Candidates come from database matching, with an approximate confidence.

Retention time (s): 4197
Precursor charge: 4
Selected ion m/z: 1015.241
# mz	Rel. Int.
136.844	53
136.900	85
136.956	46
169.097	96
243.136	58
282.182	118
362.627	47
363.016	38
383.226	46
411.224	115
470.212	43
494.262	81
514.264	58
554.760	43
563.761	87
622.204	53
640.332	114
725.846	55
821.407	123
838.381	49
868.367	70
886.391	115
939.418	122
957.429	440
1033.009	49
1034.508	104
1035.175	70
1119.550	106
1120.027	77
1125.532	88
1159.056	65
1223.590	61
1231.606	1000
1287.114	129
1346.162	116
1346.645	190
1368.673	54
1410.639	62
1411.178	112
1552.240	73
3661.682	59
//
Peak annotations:
AP internal 169.097
y(4)-18^2+ 243.136
PAL internal 282.182
PALE internal 411.224
b(11)-18^2+ 470.212
y(8)-17^2+ 494.262
b(6) 514.264
PALETQ internal 640.332
b(16)-18^2+ 725.846
y(21)^3+ 821.407
b(10)-18 868.367
b(10) 886.391
b(11)-18 939.418
b(11) 957.429
y(17)^2+ 1033.009
y(27)^3+ 1034.508
b(13) 1125.532
y(21)^2+ 1231.606
y(22)-17^2+ 1287.114
y(23)^2+ 1346.162
Suggested sequence: EGAGKADDAAAPALETQPQGDEEDIASRYPTLWTEQVK
How sure: 60%
Close rivals: something unlisted (confidence 40%)
Measured neutral mass: 4056.935 Da

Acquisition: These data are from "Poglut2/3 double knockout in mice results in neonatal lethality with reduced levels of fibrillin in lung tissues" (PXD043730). The sample was taken from Mus musculus. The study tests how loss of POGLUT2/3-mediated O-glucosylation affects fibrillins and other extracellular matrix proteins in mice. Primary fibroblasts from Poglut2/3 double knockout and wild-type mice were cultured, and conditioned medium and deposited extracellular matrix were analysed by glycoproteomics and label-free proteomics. For digestion, trypsin was used. Spectra from Q Exactive, fragmentation method HCD.